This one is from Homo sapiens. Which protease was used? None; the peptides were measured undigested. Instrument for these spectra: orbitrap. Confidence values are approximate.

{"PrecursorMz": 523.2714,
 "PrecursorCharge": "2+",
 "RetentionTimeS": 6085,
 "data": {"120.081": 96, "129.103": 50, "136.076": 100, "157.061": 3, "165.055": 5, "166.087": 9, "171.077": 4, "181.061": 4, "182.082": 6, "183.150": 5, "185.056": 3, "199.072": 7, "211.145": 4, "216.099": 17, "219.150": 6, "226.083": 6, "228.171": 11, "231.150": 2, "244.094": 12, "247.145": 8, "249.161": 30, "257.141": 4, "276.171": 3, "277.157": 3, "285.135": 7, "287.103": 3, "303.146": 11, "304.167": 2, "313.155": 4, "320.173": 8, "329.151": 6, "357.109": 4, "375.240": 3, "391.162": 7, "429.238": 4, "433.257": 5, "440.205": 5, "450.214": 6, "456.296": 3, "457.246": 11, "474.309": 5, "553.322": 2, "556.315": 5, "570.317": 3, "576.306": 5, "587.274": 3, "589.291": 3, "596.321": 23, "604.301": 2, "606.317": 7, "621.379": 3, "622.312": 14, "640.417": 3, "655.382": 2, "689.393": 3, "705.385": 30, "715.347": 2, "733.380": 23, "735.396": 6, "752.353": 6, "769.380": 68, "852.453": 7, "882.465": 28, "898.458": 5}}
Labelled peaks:
- F immonium, 120.081
- Y immonium, 136.076
- y1, 182.082
- a2, 216.099
- b2-H2O, 226.083
- b2, 244.094
- y2, 329.151
- internal VKF, 375.240
- b3, 391.162
- y3, 457.246
- internal FVVK, 474.309
- y4, 556.315
- y5, 655.382
Assignment: NEFVVKFY, 98%
Modifications: none
Molecular formula: C52H72N10O13
Protein: Ubiquitin-conjugating enzyme E2 H (UBE2H, P62256)
Protein positions: 32-39
Further peaks fit a co-eluting peptide: YIYRHFF/2 at m/z 523.27, with y1 166.087, b2 277.157, y2 313.155, y3 450.214, b4 596.321, y4 606.317, b5 733.380, y5 769.380, y6 882.465